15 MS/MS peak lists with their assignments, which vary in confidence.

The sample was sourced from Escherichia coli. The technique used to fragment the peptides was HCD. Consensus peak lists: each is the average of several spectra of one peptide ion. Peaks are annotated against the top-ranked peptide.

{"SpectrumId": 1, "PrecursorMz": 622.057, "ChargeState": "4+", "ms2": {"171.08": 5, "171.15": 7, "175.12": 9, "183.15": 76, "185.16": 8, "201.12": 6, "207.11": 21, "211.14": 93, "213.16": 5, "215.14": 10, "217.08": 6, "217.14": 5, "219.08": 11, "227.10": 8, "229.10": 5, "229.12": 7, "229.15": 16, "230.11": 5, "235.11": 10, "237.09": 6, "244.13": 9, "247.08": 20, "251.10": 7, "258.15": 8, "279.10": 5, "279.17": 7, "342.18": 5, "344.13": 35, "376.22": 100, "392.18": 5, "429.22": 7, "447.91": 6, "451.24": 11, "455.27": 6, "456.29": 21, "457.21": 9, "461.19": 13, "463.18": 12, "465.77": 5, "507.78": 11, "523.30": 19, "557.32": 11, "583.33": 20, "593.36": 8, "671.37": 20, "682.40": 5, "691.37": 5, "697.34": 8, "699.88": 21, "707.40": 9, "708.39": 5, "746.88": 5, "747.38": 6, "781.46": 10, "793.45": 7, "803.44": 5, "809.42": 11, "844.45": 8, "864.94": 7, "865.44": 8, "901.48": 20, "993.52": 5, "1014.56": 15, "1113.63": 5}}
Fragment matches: 175.12 is y1 +R, 456.29 is y4 +PAI, 593.36 is y5 +H, 707.40 is y6 +N, 844.45 is y7 +H, 901.48 is y8 +G, 451.24 is y8++, 1014.56 is y9 +L, 507.78 is y9++, 1113.63 is y10 +V, 557.32 is y10++, 671.37 is y12++ +PM, 447.91 is y12+++, 699.88 is y13++ +G, 864.94 is y16++ +GSW, 691.37 is y13-NH3++, 207.11 is a2, 244.13 is internal VGS, 708.39 is y6 isotope, 865.44 is y16++ isotope
Best candidate: AYI(diox)DYVGSWGPMVLGHNHPAIR
How sure: 99%

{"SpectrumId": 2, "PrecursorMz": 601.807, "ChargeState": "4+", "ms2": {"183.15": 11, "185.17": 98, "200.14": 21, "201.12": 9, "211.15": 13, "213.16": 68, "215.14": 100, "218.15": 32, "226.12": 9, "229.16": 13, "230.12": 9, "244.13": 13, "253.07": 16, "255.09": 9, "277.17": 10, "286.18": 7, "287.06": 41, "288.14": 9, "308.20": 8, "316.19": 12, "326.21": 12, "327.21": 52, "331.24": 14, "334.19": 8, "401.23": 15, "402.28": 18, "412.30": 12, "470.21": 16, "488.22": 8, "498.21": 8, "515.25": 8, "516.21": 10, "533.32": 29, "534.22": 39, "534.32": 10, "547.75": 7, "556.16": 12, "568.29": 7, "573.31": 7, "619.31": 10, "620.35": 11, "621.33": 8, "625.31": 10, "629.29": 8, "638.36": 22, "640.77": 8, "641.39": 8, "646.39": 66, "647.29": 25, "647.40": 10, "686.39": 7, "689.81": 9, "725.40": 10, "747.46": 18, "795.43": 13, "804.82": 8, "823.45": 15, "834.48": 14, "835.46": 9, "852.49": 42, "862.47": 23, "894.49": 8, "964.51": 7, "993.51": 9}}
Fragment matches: 218.15 is y2 +AK, 331.24 is y3 +L, 402.28 is y4 +A, 533.32 is y5 +M, 747.46 is y7 +TI, 862.47 is y8 +D, 213.16 is b2 +VI, 200.14 is y2-H2O, 201.12 is y2-NH3, 185.17 is a2, 334.19 is internal PVH, 568.29 is internal PVHYA, 625.31 is internal PVHYAG, 534.32 is y5 isotope
Best candidate: VIVPVHYAGVAC(cam)EM(ox)DTIMALAK
How sure: 85%

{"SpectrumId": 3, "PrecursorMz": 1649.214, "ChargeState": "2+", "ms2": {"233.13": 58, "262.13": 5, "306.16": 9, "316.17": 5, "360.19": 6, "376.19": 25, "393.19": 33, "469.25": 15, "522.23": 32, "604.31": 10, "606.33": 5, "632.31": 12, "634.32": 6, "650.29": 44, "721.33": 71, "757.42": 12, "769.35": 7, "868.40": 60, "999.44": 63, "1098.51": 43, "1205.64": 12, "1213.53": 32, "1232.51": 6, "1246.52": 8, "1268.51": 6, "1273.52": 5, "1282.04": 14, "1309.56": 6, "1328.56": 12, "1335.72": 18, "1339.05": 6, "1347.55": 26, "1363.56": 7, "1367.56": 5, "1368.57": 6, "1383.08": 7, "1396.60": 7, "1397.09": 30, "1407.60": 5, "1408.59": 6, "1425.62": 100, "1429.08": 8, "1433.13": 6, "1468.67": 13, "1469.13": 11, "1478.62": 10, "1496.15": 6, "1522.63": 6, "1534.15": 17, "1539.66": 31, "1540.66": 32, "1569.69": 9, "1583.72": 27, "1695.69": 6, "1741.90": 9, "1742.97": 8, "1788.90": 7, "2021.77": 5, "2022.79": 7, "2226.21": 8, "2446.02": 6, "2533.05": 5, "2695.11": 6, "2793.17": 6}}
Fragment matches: 306.16 is y2 +MR, 393.19 is y3 +S, 522.23 is y4 +E, 650.29 is y5 +Q, 721.33 is y6 +A, 868.40 is y7 +F, 999.44 is y8 +M, 1098.51 is y9 +V, 1213.53 is y10 +D, 1328.56 is y11 +D, 1425.62 is y12 +P, 1539.66 is y13 +N, 1407.60 is y12-H2O, 1408.59 is y12-NH3, 1522.63 is y13-NH3, 316.17 is internal MLA, 634.32 is internal PLYPY, 1540.66 is y13 isotope
Best candidate: VGC(cam)MLAM(ox)VPLYPYSC(cam)NPDDVMFAQESMR
How sure: 85%
Lower-ranked matches: VGC(cam)M(ox)LAMVPLYPYSC(cam)NPDDVMFAQESMR - 5%
The peaks do not settle the modification site.

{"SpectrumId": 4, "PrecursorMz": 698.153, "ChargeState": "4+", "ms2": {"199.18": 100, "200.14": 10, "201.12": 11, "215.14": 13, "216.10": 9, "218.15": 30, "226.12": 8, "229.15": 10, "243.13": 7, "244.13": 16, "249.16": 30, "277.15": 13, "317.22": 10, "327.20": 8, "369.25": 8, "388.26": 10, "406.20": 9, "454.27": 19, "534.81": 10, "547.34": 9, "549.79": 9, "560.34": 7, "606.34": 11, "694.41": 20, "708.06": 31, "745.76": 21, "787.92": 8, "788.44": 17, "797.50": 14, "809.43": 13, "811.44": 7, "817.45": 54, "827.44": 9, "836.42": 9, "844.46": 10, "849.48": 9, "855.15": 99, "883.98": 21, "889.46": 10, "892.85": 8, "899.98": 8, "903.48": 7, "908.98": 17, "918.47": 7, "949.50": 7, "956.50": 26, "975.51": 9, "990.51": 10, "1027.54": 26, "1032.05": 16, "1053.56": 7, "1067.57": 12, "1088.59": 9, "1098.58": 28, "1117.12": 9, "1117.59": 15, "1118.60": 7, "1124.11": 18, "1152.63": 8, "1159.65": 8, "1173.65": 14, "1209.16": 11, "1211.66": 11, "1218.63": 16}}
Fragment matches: 218.15 is y2 +AK, 317.22 is y3 +V, 388.26 is y4 +A, 797.50 is y8, 534.81 is y10++ +RD, 708.06 is y20+++, 745.76 is y21+++ +L, 788.44 is y22+++ +Q, 817.45 is y23+++ +S, 855.15 is y24+++ +L, 892.85 is y25+++ +I, 200.14 is y2-H2O, 201.12 is y2-NH3, 1173.65 is y22-NH3++, 199.18 is a2, 216.10 is internal SQ, 226.12 is internal PQ
Best candidate: LILSQLGEEGRLLAIDRDPQAIAVAK
How sure: 90%

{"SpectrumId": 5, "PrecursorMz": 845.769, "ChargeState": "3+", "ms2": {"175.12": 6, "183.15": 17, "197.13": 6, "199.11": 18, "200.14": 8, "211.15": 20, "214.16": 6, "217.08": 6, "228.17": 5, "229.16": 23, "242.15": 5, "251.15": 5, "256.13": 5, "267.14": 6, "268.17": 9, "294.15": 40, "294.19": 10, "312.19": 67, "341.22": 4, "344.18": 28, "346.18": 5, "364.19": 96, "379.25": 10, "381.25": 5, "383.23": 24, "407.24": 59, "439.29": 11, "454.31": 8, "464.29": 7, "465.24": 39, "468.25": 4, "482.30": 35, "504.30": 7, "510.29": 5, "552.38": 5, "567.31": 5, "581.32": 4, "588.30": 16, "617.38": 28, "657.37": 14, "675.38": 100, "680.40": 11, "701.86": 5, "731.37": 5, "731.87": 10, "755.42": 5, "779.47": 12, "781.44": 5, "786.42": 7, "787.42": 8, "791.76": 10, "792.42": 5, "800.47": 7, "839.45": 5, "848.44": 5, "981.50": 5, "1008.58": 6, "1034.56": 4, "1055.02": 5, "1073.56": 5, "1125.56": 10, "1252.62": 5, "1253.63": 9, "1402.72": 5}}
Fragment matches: 175.12 is y1 +R, 981.50 is y8, 1125.56 is y10 +GS, 1253.63 is y11 +Q, 848.44 is y15++, 242.15 is b2 +QL, 341.22 is b3 +V, 839.45 is y15-H2O++, 214.16 is a2
Best candidate: QLVEQQ(deam)ILESIQGSGTYVKEER
How sure: 50%
Lower-ranked matches: QLVEQ(deam)QILESIQGSGTYVKEER - 35%
The peaks do not settle the modification site.

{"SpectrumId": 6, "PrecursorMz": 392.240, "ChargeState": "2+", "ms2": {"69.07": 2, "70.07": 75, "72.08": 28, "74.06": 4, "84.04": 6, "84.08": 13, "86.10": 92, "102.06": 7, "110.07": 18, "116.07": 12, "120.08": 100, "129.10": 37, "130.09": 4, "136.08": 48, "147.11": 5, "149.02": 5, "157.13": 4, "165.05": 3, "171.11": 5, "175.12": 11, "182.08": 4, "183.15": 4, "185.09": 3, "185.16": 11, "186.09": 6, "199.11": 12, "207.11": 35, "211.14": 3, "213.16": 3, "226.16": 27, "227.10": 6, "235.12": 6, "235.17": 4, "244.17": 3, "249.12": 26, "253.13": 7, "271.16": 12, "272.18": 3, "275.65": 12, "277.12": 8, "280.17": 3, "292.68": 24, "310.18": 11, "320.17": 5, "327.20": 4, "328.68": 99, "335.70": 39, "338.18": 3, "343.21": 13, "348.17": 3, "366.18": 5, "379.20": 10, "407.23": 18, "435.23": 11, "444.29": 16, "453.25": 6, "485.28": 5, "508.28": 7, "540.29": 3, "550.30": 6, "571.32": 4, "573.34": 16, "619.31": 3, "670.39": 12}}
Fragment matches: 175.12 is y1 +R, 444.29 is y4 +GVL, 573.34 is y5 +E, 670.39 is y6 +P, 335.70 is y6++, 211.14 is b2 +LP, 379.20 is b4-H2O, 183.15 is a2, 70.07 is Imm-P, 72.08 is Imm-V, 84.04 is Imm-E-H2O, 86.10 is Imm-L/I, 102.06 is Imm-E
Best candidate: LPEGVLR
How sure: 55%
Lower-ranked matches: IPEGLVR - 25%; IPEGVIR - 15%

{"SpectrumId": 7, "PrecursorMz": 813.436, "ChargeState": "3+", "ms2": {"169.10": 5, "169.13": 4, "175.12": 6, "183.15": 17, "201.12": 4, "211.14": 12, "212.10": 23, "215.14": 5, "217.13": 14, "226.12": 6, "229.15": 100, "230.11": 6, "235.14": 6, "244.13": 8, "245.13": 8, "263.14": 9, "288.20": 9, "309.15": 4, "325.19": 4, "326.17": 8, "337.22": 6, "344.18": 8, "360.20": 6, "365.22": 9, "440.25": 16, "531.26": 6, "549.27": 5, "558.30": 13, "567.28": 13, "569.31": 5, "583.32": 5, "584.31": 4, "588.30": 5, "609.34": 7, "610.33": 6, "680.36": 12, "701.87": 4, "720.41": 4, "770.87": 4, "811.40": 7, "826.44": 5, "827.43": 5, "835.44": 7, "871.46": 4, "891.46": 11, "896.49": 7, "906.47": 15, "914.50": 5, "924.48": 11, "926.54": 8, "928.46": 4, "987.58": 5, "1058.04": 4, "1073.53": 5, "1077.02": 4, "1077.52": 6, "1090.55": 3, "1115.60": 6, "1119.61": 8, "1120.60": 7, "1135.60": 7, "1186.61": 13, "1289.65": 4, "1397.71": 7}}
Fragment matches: 175.12 is y1 +R, 288.20 is y2 +L, 720.41 is y6, 835.44 is y7 +D, 906.47 is y8 +A, 1120.60 is y10 +TI, 1058.04 is y20++, 211.14 is b2 +IP, 610.33 is b12++, 924.48 is b18-H2O++, 183.15 is a2
Best candidate: IPIVSAVGHETDVTIADFVADLR
How sure: 90%

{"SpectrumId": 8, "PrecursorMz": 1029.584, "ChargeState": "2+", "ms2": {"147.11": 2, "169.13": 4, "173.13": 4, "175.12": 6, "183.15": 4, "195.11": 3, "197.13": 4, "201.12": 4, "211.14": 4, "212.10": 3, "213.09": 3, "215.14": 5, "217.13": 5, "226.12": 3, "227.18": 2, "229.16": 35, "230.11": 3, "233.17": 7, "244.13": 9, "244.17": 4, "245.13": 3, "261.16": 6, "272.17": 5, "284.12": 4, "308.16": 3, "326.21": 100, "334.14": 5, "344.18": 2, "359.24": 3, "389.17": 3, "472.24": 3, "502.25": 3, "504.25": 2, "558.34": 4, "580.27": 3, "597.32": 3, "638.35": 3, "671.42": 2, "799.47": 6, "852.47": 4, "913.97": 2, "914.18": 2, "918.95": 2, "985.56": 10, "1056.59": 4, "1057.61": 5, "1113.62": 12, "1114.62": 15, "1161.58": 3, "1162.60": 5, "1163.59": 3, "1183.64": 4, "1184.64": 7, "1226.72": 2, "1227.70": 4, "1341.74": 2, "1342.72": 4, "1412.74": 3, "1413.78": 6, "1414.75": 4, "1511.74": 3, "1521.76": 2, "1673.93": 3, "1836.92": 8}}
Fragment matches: 175.12 is y1 +R, 359.24 is y3 +LA, 558.34 is y5 +AQ, 671.42 is y6 +I, 799.47 is y7 +Q, 985.56 is y8 +W, 1056.59 is y9 +A, 1113.62 is y10 +G, 1226.72 is y11 +L, 1341.74 is y12 +D, 1412.74 is y13 +A, 1057.61 is y9 isotope, 1114.62 is y10 isotope
Best candidate: TRKIFADLGAWQIAQLAR
How sure: 90%

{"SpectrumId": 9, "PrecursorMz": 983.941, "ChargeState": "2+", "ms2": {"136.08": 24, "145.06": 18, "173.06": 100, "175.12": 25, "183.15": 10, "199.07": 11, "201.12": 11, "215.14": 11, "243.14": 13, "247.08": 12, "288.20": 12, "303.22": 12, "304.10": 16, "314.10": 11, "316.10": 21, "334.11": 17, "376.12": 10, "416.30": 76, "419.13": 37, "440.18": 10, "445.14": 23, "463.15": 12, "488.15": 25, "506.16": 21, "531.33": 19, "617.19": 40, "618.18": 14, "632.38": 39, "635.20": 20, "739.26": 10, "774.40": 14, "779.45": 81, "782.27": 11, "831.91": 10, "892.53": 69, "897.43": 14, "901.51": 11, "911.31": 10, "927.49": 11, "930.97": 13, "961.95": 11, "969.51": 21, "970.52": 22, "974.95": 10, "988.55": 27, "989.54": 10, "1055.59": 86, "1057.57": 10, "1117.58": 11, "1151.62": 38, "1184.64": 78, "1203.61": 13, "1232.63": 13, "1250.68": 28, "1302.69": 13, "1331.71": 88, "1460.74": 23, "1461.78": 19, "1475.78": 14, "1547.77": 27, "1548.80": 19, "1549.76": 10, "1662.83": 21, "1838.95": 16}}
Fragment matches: 303.22 is y2 +RK, 416.30 is y3 +L, 531.33 is y4 +D, 632.38 is y5 +T, 779.45 is y6 +F, 892.53 is y7 +L, 1055.59 is y8 +Y, 1184.64 is y9 +E, 1331.71 is y10 +F, 1460.74 is y11 +E, 1547.77 is y12 +S, 774.40 is y12++, 1662.83 is y13 +D, 831.91 is y13++, 897.43 is y14++ +M, 618.18 is b5-H2O, 974.95 is parent-H2O++, 247.08 is internal MD, 316.10 is internal MDS-H2O, 334.11 is internal MDS, 440.18 is internal FEY, 463.15 is internal MDSE, 136.08 is Imm-Y, 1548.80 is y12 isotope
Best candidate: E(co2)MDSEFEYLFTDLRK
How sure: 80%
Lower-ranked matches: E(co2)MDSEFEYIFTDLRK - 15%

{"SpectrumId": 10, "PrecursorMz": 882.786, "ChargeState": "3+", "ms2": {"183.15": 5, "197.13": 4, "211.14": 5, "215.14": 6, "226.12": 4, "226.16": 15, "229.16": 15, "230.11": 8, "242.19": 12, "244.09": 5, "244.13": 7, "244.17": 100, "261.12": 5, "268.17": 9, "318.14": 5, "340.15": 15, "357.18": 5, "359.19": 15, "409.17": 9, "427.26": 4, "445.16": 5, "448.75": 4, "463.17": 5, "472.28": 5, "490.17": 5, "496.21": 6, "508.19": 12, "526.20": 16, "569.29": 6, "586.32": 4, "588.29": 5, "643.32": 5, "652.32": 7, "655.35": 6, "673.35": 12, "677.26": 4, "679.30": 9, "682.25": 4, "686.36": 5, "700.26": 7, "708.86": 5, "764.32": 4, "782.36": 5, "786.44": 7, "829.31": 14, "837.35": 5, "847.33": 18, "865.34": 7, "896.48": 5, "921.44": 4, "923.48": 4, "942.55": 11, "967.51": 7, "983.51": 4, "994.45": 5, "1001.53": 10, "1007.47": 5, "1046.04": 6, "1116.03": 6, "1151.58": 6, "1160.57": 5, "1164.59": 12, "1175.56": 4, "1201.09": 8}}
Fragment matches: 244.17 is y2 +PK, 359.19 is y3 +D, 472.28 is y4 +L, 586.32 is y5 +N, 673.35 is y6 +S, 786.44 is y7 +L, 1001.53 is y9 +SQ, 1164.59 is y10 +Y, 896.48 is b9, 448.75 is b9++, 226.16 is y2-H2O, 569.29 is y5-NH3, 983.51 is y9-H2O, 268.17 is b3-H2O
Best candidate: ATLKPEGQAALD(mmts)QLYSQLSNLDPK
How sure: 90%

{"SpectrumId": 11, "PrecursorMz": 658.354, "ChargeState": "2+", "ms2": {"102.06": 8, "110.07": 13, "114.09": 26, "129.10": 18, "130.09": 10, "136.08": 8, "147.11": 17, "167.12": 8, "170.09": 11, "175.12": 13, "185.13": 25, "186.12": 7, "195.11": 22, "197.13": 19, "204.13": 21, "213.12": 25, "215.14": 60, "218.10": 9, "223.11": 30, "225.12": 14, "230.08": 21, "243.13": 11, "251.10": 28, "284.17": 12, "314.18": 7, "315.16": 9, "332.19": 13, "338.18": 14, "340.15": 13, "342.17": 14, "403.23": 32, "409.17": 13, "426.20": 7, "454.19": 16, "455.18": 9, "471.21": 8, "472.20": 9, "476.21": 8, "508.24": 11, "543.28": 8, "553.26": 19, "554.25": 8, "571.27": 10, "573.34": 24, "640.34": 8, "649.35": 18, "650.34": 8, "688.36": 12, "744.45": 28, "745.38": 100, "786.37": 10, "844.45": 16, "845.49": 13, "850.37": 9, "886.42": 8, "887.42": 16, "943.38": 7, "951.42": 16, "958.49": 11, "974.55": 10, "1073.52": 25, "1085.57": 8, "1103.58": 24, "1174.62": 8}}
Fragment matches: 147.11 is y1 +K, 284.17 is y2 +H, 744.45 is y6, 845.49 is y7 +T, 974.55 is y8 +E, 1103.58 is y9 +E, 1174.62 is y10 +A, 213.12 is b2 +(ac)-VA, 342.17 is b3 +E, 471.21 is b4 +E, 129.10 is y1-H2O, 130.09 is y1-NH3, 1085.57 is y9-H2O, 543.28 is y9-H2O++, 195.11 is b2-H2O, 554.25 is b5-H2O, 114.09 is a1, 185.13 is a2, 649.35 is parent-H2O++, 102.06 is Imm-E, 110.07 is Imm-H
Best candidate: (ac)-VAEETPHLIHK
How sure: 99%

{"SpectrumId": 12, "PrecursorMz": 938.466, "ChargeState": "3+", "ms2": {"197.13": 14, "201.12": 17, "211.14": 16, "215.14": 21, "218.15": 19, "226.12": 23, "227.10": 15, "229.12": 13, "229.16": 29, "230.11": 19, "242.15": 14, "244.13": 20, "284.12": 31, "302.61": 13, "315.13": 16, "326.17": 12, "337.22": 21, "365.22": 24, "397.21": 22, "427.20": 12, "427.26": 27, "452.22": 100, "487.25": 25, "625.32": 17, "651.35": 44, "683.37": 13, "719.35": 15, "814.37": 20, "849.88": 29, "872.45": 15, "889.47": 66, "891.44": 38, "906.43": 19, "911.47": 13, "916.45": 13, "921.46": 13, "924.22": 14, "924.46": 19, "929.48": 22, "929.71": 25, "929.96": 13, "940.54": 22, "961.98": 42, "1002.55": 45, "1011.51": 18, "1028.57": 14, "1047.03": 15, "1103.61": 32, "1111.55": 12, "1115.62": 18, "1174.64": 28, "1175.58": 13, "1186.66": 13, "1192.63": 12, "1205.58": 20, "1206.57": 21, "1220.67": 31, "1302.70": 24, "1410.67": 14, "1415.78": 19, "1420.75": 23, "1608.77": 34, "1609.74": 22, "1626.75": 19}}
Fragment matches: 218.15 is y2 +AK, 719.35 is y7, 889.47 is y9 +GL, 1002.55 is y10 +I, 1115.62 is y11 +I, 1186.66 is y12 +A, 961.98 is y20++, 1011.51 is y21++ +V, 1047.03 is y22++ +A, 1111.55 is y23++ +E, 1175.58 is y24++ +Q, 891.44 is b8, 814.37 is b16++, 849.88 is b17++ +A, 906.43 is b18++ +I, 201.12 is y2-NH3, 872.45 is y9-NH3, 1609.74 is b16-H2O, 230.11 is internal TGA, 397.21 is internal EAVP
Best candidate: GKFMQEAVPEGTGAMAAIIGLDDASIAK, carrying a sodium ion in place of a proton (+21.982 Da) at an undetermined site
How sure: 90%

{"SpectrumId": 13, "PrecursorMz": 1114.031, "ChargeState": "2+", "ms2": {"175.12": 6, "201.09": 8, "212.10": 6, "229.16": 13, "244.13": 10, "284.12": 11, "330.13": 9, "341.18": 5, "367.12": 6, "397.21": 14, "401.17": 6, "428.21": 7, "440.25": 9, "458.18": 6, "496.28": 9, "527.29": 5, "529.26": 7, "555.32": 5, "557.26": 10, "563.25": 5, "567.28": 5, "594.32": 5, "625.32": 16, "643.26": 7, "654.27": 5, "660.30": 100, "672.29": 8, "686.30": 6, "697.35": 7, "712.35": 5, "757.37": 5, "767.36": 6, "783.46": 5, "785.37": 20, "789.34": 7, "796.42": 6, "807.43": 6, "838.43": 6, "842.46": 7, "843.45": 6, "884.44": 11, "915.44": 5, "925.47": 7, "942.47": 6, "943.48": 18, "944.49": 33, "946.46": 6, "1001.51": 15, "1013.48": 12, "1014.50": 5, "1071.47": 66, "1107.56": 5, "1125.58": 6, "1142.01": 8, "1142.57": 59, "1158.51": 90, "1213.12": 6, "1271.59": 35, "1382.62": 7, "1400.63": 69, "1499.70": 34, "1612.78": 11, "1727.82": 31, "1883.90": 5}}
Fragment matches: 175.12 is y1 +R, 201.09 is b2 +AE, 330.13 is b3 +E, 401.17 is b4 +A, 458.18 is b5 +G, 557.26 is b6 +V, 672.29 is b7 +D, 785.37 is b8 +L, 884.44 is b9 +V, 1013.48 is b10 +E, 654.27 is b7-H2O, 767.36 is b8-H2O, 529.26 is a6, 757.37 is a8
Best candidate: AEEAGVDLVEISPNAEPPVC(diox)R
How sure: 90%

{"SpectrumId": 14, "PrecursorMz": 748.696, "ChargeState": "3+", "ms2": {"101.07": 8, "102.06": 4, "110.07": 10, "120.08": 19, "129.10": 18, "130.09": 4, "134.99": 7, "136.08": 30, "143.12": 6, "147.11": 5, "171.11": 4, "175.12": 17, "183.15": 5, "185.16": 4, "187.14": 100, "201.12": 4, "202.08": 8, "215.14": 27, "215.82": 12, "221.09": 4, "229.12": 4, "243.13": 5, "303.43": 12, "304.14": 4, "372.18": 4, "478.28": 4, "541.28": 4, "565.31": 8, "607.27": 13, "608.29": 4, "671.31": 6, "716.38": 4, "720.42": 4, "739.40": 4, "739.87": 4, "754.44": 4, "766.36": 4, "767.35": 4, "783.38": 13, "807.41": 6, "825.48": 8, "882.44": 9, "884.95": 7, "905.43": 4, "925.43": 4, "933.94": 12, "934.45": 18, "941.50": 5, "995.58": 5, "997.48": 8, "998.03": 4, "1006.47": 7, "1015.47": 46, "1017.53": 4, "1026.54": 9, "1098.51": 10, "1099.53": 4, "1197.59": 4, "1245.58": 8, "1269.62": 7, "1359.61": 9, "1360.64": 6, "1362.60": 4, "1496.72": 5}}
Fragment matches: 175.12 is y1 +R, 478.28 is y4 +GFV, 565.31 is y5 +S, 783.38 is y6 +W(diox), 882.44 is y7 +V, 997.48 is y8 +D, 1098.51 is y9 +T, 1245.58 is y10 +F, 1359.61 is y11 +N, 1496.72 is y12 +H, 905.43 is y15++ +ALE, 933.94 is y16++ +G, 1015.47 is y17++ +Y, 215.14 is b2 +TL, 766.36 is y6-NH3, 671.31 is y11-H2O++, 925.43 is y16-NH3++, 1006.47 is y17-H2O++, 187.14 is a2, 221.09 is internal YG, 243.13 is internal LE, 102.06 is Imm-E, 110.07 is Imm-H, 120.08 is Imm-F, 136.08 is Imm-Y, 934.45 is y16++ isotope
Best candidate: TLYGALEHNFTDVW(diox)SGFVR
How sure: 99%

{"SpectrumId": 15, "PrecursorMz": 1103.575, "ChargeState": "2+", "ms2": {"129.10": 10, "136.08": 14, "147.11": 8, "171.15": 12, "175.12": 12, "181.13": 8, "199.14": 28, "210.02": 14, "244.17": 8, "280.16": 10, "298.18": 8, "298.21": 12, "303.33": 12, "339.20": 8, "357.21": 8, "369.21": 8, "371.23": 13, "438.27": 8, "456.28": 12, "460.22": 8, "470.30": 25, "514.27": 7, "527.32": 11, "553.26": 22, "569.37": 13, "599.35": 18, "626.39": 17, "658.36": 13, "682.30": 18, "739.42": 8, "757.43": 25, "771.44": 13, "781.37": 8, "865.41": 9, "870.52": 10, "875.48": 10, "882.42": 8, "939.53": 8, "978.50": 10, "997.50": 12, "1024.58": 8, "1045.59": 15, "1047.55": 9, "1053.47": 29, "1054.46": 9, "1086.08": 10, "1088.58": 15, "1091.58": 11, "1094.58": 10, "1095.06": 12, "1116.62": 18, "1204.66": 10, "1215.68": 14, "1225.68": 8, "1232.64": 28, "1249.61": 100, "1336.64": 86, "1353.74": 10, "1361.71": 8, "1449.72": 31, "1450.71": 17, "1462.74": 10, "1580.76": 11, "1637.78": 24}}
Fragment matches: 147.11 is y1 +K, 553.26 is y4 +STW(diox), 682.30 is y5 +E, 781.37 is y6 +V, 882.42 is y7 +T, 1053.47 is y9 +GN, 1249.61 is y11 +PV, 1336.64 is y12 +S, 1449.72 is y13 +L, 1580.76 is y14 +M, 1637.78 is y15 +G, 199.14 is b2 +VV, 298.21 is b3 +V, 456.28 is b5 +TG, 569.37 is b6 +L, 626.39 is b7 +G, 757.43 is b8 +M, 870.52 is b9 +L, 129.10 is y1-H2O, 865.41 is y7-NH3, 181.13 is b2-H2O, 438.27 is b5-H2O, 739.42 is b8-H2O, 939.53 is b10-H2O, 171.15 is a2, 1094.58 is parent-H2O++, 1095.06 is parent-NH3++, 280.16 is internal LSP-H2O, 298.18 is internal LSP, 357.21 is internal VVTG, 371.23 is internal VTGL, 1054.46 is y9 isotope, 1450.71 is y13 isotope
Best candidate: VVVTGLGMLSPVGNTVESTW(diox)K
How sure: 99%